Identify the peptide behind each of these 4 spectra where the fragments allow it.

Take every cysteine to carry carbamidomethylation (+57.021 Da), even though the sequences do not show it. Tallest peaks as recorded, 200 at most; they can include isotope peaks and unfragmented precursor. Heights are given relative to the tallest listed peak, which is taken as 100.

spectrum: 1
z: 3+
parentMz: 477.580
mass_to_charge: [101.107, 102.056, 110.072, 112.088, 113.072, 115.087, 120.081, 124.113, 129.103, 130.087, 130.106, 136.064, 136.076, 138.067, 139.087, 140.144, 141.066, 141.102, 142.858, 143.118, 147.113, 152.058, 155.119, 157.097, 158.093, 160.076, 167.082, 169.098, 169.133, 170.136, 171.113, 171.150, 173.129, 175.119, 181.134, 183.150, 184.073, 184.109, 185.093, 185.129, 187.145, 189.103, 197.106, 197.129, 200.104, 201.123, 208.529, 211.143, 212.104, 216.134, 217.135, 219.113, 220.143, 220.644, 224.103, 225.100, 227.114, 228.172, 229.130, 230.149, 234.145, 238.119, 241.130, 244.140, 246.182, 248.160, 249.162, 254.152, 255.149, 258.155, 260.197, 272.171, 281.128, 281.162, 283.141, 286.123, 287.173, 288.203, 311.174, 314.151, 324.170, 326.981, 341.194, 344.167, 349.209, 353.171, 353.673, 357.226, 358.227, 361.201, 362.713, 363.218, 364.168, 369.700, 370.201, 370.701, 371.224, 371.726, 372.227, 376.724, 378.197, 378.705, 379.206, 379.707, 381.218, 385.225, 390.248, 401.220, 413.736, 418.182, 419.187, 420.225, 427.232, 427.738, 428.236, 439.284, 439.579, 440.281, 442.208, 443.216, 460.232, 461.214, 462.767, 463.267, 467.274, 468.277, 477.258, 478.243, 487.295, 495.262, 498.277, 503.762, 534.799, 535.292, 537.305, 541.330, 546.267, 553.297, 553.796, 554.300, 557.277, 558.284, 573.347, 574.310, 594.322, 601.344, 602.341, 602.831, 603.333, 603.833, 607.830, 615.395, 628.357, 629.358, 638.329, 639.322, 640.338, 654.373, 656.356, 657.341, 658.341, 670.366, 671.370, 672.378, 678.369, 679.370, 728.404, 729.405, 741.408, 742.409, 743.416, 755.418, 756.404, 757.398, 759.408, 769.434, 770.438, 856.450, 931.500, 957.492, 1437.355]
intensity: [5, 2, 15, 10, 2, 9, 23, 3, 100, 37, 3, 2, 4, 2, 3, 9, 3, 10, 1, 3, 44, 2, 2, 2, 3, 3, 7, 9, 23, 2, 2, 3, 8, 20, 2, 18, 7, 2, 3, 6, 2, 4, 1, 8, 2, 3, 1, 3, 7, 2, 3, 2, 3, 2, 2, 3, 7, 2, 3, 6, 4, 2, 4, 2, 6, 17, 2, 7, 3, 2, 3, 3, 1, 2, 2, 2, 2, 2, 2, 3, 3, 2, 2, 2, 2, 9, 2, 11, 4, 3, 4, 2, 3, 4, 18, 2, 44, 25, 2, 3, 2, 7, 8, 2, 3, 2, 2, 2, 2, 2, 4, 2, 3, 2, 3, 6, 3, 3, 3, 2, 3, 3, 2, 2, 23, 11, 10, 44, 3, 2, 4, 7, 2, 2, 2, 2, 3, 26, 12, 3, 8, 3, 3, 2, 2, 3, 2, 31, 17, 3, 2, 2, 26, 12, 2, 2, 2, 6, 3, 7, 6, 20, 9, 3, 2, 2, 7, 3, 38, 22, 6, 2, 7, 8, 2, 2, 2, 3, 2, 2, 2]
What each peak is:
y1 147.113
y2 248.160
y3 349.209
b2 228.172
b6^2 357.226
y1-18 129.103
y1-17 130.087
y2-18 230.149
y9-98^2 503.762
y10-98^2 553.297
y11-98^2 602.831
b2-17 211.143
b3-18^2 155.119
a1 101.107
E immonium 102.056
R-17 immonium 112.088
y1-18 13C 130.106
y2 13C 249.162
y10-98^2 13C 553.796
y10-98^2 13C2 554.300
y11-98^2 13C 603.333
y11-98^2 13C2 603.833
Putative peptide: KVVTRETS[Phospho]TTTK
Certainty: 40%
Alternatives: KVVTRET[Phospho]STTTK 25%; KVVTRETST[Phospho]TTK 15%; KVVT[Phospho]RETSTTTK 10%
The doubt is over which residue is modified.
Precursor neutral mass: 1429.718 Da

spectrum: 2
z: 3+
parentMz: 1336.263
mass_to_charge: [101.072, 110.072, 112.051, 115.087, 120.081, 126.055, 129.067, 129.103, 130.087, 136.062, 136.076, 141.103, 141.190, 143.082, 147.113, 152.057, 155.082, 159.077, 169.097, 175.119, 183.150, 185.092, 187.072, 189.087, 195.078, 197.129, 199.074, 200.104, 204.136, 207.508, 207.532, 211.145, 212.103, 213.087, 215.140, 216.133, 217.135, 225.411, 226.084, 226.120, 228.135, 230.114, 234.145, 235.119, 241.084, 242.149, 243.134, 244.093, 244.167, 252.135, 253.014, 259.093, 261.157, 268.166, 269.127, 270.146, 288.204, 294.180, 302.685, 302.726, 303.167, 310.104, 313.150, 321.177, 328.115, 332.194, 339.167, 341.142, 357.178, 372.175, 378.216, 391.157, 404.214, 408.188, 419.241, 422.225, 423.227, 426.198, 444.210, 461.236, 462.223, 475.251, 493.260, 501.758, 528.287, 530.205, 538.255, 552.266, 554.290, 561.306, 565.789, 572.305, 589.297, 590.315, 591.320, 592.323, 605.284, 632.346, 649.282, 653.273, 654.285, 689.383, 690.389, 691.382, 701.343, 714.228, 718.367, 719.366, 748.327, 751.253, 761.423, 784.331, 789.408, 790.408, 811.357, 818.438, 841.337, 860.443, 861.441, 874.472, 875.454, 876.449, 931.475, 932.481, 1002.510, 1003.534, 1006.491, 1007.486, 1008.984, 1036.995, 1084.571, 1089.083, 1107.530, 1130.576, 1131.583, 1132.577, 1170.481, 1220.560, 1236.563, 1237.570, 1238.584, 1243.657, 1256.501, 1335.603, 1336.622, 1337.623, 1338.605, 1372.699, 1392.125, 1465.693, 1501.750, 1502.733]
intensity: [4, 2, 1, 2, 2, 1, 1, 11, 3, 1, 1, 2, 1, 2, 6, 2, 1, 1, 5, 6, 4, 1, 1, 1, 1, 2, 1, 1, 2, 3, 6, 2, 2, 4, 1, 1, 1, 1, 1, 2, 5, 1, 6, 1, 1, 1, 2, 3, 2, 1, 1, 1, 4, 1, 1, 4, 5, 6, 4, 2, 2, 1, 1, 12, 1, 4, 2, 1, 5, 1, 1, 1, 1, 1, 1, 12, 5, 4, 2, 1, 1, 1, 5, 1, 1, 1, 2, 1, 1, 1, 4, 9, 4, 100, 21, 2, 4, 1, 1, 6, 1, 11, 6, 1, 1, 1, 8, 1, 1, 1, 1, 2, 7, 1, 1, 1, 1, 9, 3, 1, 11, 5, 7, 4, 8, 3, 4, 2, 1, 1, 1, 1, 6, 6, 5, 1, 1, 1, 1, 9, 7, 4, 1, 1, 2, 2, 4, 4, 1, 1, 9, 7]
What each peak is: no assignments
Putative peptide: unidentified
Precursor neutral mass: 4005.767 Da

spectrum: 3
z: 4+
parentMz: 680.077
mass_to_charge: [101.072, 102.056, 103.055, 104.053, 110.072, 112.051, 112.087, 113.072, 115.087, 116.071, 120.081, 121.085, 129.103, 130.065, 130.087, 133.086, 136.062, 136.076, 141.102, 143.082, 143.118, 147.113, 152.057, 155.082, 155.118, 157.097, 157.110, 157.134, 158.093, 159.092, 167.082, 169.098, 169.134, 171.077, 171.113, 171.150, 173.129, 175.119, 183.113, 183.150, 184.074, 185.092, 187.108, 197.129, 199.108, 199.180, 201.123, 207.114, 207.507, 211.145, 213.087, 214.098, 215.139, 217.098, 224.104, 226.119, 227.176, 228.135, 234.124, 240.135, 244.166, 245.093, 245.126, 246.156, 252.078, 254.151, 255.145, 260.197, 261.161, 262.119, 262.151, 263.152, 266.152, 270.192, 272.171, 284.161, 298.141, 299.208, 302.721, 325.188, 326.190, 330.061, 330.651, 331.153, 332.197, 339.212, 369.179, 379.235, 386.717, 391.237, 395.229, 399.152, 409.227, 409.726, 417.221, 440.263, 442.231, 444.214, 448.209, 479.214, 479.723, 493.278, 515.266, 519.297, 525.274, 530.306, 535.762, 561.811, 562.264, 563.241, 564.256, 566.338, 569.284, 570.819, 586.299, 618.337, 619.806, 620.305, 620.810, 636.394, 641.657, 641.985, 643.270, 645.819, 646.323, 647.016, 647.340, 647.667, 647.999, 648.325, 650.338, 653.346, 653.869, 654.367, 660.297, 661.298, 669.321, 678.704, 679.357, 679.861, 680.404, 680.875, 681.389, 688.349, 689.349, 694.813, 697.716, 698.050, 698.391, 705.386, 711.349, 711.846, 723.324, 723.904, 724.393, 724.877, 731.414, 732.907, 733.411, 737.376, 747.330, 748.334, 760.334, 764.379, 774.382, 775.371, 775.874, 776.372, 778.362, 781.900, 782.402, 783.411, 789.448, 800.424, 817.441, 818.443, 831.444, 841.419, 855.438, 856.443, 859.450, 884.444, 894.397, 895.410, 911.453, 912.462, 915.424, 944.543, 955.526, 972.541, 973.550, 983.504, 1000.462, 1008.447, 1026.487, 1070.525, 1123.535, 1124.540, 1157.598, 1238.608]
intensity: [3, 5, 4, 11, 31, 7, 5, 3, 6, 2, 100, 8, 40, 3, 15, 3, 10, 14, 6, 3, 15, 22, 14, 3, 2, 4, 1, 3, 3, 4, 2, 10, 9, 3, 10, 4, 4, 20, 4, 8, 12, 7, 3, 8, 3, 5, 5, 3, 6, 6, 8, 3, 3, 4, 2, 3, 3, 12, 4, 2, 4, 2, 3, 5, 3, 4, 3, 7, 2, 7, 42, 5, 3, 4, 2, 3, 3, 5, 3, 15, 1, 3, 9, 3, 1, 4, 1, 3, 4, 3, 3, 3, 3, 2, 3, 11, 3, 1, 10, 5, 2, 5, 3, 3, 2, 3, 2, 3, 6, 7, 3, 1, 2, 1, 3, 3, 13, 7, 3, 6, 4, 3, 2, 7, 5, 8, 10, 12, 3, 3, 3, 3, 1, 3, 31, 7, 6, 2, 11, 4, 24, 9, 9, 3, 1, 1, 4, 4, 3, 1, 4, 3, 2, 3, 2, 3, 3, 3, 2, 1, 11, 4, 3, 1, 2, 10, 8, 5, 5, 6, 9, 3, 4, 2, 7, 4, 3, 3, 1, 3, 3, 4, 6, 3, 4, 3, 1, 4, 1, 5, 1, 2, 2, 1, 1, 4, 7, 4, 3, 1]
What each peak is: no assignments
Putative peptide: unassigned
Precursor neutral mass: 2716.279 Da

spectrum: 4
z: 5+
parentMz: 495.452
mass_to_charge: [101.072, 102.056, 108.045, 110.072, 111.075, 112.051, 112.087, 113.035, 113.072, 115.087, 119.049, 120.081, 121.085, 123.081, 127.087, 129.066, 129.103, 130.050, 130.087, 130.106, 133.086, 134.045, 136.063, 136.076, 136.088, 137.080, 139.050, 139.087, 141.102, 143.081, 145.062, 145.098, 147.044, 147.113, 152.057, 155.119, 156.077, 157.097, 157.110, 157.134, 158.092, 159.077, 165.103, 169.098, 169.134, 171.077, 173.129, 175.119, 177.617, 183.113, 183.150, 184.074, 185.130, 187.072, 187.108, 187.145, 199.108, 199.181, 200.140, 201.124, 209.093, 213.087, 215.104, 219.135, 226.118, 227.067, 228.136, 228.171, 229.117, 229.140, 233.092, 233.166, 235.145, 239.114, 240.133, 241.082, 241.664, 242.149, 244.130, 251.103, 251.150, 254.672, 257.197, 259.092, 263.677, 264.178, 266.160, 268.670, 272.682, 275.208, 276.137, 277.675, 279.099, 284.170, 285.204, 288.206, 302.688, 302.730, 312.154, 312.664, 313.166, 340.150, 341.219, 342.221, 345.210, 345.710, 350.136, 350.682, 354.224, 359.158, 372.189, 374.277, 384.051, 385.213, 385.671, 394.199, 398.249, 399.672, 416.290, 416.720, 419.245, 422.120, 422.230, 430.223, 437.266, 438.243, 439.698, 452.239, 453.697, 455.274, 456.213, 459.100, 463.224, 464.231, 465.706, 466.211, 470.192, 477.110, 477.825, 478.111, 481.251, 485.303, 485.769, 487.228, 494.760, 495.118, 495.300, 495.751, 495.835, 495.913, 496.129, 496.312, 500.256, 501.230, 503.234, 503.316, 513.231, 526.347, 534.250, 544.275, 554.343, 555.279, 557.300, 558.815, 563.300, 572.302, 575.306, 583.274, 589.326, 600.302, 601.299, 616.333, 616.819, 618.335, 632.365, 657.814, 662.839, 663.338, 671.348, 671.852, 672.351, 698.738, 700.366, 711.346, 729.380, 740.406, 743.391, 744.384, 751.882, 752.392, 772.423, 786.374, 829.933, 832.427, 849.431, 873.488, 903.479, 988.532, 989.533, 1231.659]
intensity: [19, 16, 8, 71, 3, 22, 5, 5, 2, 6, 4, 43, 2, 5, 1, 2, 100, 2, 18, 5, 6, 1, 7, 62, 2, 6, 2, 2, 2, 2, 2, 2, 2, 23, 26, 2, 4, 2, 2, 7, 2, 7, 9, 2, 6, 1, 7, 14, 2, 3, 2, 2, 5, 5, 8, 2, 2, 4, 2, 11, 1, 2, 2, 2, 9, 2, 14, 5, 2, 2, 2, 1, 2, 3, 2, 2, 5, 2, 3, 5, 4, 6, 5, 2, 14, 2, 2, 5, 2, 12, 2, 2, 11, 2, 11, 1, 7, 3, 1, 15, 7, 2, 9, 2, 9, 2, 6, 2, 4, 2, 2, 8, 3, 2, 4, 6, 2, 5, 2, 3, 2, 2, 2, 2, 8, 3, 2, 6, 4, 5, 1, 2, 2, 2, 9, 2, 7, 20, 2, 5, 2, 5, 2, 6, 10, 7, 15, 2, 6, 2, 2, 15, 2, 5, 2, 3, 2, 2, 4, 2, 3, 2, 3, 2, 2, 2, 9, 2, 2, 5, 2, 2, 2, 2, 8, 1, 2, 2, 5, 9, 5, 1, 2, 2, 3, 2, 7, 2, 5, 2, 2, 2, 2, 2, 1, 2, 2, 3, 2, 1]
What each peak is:
y1 147.113
y2 275.208
y3 374.277
y4 503.316
y5 632.365
y8 988.532
y9^2 558.815
y10 1231.659
y10^2 616.333
y13^2 772.423
y14^2 829.933
y19^5 464.231
b2 285.204
b7^2 465.706
b8^2 501.230
b13^3 534.250
y1-18 129.103
y1-17 130.087
y2-18 257.197
y4-18 485.303
y6-17 743.391
y8-18^2 485.769
y11-18^2 671.348
y11-17^2 671.852
b3-98 354.224
b3-98^2 177.617
b4-98 455.274
b4-98^2 228.136
b5-98 554.343
b5-98^2 277.675
b7-98 832.427
b7-98^2 416.720
b8-98 903.479
b8-98^2 452.239
b13-98^2 751.882
YDA internal 350.136
DKD internal 359.158
QDK internal 372.189
YDAL internal 463.224
Q immonium 101.072
E immonium 102.056
R-17 immonium 112.087
Y immonium 136.076
y1-18 13C 130.106
Y immonium 13C 137.080
b7^2 13C 466.211
y11-17^2 13C 672.351
y6-17 13C 744.384
b13-98^2 13C 752.392
y8 13C 989.533
Putative peptide: RKS[Phospho]TVYDALQDKDIQEEVKK
Certainty: 65%
Alternatives: RKST[Phospho]VYDALQDKDIQEEVKK 35%
The doubt is over which residue is modified.
Precursor neutral mass: 2472.224 Da

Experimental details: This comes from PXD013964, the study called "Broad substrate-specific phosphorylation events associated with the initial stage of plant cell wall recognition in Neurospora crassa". Sample: Neurospora crassa. Instrument | Q Exactive.